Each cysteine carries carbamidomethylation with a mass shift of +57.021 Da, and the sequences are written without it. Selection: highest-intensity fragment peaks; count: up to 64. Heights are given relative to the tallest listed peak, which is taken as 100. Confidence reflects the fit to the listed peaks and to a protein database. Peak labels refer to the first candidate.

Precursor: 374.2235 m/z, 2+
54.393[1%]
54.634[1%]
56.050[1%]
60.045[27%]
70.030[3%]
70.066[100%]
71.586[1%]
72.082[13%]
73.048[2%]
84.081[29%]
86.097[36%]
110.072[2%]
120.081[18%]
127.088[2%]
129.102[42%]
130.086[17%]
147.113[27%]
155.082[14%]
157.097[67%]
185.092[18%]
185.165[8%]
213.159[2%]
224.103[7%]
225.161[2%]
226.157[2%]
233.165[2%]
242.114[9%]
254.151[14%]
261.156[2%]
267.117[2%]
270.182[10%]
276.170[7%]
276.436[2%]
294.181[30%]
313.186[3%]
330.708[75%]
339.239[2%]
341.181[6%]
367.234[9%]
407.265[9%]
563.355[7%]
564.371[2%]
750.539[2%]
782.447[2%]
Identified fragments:
60.045  a1
70.066  imm P
72.082  imm V
84.081  imm K-NH3
86.097  imm L/I
120.081  imm F
127.088  int PG-CO
129.102  y1-H2O
130.086  y1-NH3
147.113  y1
155.082  int PG
157.097  a2
185.092  b2
185.165  int VI-CO
213.159  int VI
224.103  b3-H2O
242.114  b3
254.151  int PGV
270.182  int GVI
276.170  y2-H2O
294.181  y2
313.186  a4
330.708  y6 2+
341.181  b4
367.234  int PGVI
407.265  y3
563.355  y5
Peptide: SPGVIFK
ID confidence: 0.99
Close rivals: n/a
Elemental formula: C36H58N8O9
Precursor error: -0.3 ppm
Cleavages seen: 6 of 6
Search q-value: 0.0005
Species: Helicobacter pylori

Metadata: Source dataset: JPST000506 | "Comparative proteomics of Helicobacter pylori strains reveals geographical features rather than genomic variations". Sample details: organism: Helicobacter pylori. The sample was digested using trypsin.